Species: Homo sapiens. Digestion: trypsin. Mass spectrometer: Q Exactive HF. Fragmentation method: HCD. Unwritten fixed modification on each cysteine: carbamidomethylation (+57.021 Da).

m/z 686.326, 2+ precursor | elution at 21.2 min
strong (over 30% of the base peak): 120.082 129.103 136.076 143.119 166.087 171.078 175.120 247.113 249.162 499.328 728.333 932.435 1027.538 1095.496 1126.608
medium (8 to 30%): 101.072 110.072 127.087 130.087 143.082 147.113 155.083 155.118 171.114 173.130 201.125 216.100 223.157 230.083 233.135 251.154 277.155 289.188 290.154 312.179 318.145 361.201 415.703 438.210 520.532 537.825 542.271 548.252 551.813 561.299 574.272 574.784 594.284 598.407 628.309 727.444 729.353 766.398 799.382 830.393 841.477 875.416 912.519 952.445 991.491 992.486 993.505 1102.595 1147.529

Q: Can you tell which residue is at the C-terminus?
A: Arginine, symbol R.

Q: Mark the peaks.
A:
immonium Y: 136.076
a2: 249.162
immonium F: 120.082
y9: 1095.496
y8: 932.435
y1: 175.120
y6: 728.333
immonium H: 110.072
b2: 277.155
y4: 542.271
y7: 875.416
y2: 312.179
b7: 830.393
y9 2+: 548.252
y7 2+: 438.210

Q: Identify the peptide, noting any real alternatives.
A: YLYGFGETEHR (confident)

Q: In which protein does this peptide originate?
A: Maltase-glucoamylase (MGAM, O43451), residues 1130 to 1140.

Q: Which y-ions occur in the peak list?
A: y1, y2, y4, y6, y7, y8 and y9.

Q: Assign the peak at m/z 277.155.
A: At m/z 277.155 the ion is b2, which denotes the first 2 residues (YL), charge 1+.

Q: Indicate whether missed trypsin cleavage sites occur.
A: Zero missed sites.